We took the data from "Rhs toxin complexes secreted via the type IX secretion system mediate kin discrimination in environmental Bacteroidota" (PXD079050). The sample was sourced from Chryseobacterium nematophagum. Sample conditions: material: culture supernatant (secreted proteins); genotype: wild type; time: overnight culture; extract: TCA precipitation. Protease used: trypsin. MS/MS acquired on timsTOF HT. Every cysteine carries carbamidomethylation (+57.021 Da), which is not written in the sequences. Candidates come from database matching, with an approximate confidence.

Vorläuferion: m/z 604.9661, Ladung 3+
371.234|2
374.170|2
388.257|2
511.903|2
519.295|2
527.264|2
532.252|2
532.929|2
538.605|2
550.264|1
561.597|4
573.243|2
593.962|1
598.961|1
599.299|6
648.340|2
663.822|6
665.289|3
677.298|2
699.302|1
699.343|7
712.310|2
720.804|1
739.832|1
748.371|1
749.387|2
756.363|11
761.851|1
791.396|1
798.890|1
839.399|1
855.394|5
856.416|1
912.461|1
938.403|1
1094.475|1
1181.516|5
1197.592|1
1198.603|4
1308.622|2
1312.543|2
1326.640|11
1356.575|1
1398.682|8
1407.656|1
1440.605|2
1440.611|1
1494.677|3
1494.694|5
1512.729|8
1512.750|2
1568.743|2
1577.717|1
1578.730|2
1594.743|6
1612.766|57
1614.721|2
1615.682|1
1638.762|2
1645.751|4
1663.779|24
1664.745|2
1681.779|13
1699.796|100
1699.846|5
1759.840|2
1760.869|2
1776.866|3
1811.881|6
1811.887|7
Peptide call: ISTNAEERYTEMQLK (confidence 0.99)
Elemental formula: C76H125N21O28S
Calculated monoisotopic mass: 1811.8724 Da
Error: +2.3 ppm
Neutral mass: 1811.876 Da
Annotation: 371.234 [y3-NH3] | 374.170 [STNA internal] | 388.257 [y3] | 519.295 [y4] | 550.264 [ERYT internal] | 598.961 [precursor-H2O(3+)] | 599.299 [y9(2+)] | 648.340 [y5] | 663.822 [y10(2+)] | 699.343 [y11(2+)] | 749.387 [y6] | 756.363 [y12(2+)] | 912.461 [y7] | 1197.592 [y9] | 1308.622 [y10-H2O] | 1326.640 [y10] | 1494.694 [y12-NH3] | 1594.743 [y13-H2O] | 1612.766 [y13] | 1681.779 [y14-H2O] | 1699.796 [y14]